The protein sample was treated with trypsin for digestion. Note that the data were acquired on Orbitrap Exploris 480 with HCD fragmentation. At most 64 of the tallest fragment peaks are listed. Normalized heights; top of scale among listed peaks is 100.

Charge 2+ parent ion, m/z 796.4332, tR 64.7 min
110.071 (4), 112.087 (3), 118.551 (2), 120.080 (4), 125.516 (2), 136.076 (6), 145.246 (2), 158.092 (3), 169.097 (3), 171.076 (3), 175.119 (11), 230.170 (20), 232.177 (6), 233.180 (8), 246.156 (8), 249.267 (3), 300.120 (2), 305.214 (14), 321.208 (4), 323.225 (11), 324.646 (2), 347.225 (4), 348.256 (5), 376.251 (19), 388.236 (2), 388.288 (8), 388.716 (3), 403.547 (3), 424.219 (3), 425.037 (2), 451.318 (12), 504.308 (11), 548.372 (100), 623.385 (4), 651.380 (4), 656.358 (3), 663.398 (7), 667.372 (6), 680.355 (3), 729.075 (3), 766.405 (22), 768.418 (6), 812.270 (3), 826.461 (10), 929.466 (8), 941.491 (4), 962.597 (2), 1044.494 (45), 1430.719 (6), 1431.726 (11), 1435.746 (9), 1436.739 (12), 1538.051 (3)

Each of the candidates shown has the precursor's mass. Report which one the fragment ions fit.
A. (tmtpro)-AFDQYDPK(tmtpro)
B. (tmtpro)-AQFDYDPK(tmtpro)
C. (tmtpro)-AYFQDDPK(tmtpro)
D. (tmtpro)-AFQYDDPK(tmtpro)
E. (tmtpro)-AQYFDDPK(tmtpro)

Candidate B.

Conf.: very strong, 99%
Annotated peaks: 451.318 is y1, 548.372 is y2, 663.398 is y3, 826.461 is y4, 941.491 is y5, 376.251 is b1, 504.308 is b2, 651.380 is b3, 766.405 is b4, 929.466 is b5, 1044.494 is b6, 348.256 is a1, 623.385 is a3, 120.080 is immonium F, 136.076 is immonium Y, 305.214 is whole tag